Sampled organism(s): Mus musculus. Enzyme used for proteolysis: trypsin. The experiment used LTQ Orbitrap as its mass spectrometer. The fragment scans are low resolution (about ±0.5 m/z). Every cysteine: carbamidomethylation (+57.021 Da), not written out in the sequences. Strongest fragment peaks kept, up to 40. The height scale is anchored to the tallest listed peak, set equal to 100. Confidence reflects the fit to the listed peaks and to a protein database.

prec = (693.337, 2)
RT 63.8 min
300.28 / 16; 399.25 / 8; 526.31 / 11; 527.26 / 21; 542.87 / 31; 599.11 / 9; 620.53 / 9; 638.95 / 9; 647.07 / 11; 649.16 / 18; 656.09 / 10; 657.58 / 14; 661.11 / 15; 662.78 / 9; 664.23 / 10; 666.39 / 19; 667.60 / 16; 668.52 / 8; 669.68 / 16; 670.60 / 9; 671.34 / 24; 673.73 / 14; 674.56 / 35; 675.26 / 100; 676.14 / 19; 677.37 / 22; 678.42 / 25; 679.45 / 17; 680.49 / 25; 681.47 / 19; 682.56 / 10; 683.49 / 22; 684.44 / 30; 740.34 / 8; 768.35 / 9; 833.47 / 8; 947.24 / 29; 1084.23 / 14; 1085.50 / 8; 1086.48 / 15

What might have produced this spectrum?
- STLHNWMSEFK[+6.0201]: 99%

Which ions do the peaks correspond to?
300.28: y2; 647.07: y5; 833.47: y6; 947.24: y7; 1084.23: y8; 542.87: y8²⁺; 1086.48: b9; 684.44: p-H2O²⁺

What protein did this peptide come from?
SWI/SNF-related matrix-associated actin-dependent regulator of chromatin subfamily A member 5 (Smarca5, Q91ZW3), residues 238 to 248.

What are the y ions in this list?
y2, y5, y6, y7 and y8.

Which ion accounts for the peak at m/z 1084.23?
m/z 1084.23 is labelled y8, which refers to the last 8 residues (HNWMSEFK), charge 1+.